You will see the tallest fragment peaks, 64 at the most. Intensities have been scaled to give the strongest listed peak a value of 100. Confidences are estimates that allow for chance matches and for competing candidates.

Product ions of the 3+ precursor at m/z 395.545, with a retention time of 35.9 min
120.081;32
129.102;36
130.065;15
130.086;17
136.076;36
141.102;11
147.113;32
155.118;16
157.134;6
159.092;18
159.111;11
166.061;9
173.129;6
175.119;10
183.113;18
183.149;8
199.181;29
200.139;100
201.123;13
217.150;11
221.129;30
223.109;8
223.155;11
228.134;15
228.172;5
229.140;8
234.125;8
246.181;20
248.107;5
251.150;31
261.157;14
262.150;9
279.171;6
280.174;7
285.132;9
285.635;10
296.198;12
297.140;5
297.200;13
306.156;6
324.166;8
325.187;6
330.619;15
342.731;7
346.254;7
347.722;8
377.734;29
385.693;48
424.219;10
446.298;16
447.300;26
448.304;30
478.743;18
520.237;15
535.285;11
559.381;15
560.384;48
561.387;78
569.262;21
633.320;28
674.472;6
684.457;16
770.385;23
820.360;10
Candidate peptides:
1) LHPINWYNK [90%]
Monoisotopic mass: 1183.6138 Da
Intensity explained: 18%
Cleavages seen: 4 of 8
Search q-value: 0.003
Protein: ferroxidase (f5, A0A8C4P120)
Residues: 1806-1814
Protein's organism: Dicentrarchus labrax
Observed mass: 1183.613 Da
Assignments: y1 +K at 147.113 | y2 +N at 261.157 | y3 +Y at 424.219 | b2 +LH at 251.150 | y1-18 at 129.102 | y1-17 at 130.086 | y4-17^2+ at 297.140 | a2 at 223.155 | Imm-Y at 136.076 | Imm-W at 159.092

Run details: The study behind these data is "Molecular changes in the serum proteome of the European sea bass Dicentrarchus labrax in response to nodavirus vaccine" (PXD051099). Sample source (organism): Dicentrarchus labrax. Recorded for this sample: material: blood serum. The proteins underwent trypsin digestion. Spectrometer: Orbitrap Exploris 480.